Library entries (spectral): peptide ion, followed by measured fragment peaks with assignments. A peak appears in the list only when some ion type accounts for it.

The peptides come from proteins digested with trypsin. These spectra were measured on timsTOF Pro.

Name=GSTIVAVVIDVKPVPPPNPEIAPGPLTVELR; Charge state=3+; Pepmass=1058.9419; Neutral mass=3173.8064
 m/z (Th)    Height Annotation
=============================
  359.193         4      b(4)
  406.207         6 int(PPPN)
  411.220         3 int(PEIA)
  430.263         7      a(5)
  458.259        10      b(5)
  491.284         6    y(9)^2
  526.811         3   y(10)^2
  529.297        11      b(6)
  591.859         5   b(12)^2
  610.357         5  b(7)-H2O
  628.363        23      b(7)
  632.304         4 int(PPPNPE)
  689.910         6   b(14)^2
  696.397        18   y(13)^2
  709.419        13  b(8)-H2O
  727.434        10      b(8)
  738.448         4   b(15)^2
  840.526         9      b(9)
  884.516         5      y(8)
  955.541        15     b(10)
  981.571        39      y(9)
 1005.570         7   b(20)^2
 1053.611        26 b(21)-NH3^2
 1378.822        16     b(14)
 1391.776         6     y(13)
 1408.803         8   y(27)^2
 1699.931        13     y(16)
 1796.984       100     y(17)
 2121.206        29     y(20)
 2335.298        30     y(22)
 2448.381        47     y(23)
 2547.455        33     y(24)
 2717.546        19     y(26)
END
Certainty: 99%

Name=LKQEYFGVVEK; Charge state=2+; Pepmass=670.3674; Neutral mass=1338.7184
 m/z (Th)    Height Annotation
=============================
  370.242        12      b(3)
  421.169         7  int(QEY)
  499.284         7      b(4)
  531.309        28      y(5)
  541.267        17 y(9)-NH3^2
  678.384        33      y(6)
  841.443        59      y(7)
  866.442         8      b(7)
  965.497        21      b(8)
  970.483        53      y(8)
 1080.539         7  y(9)-H2O
 1081.520        24  y(9)-NH3
 1098.541        79      y(9)
 1226.639       100     y(10)
 1339.720        93         p
END
Certainty: 99%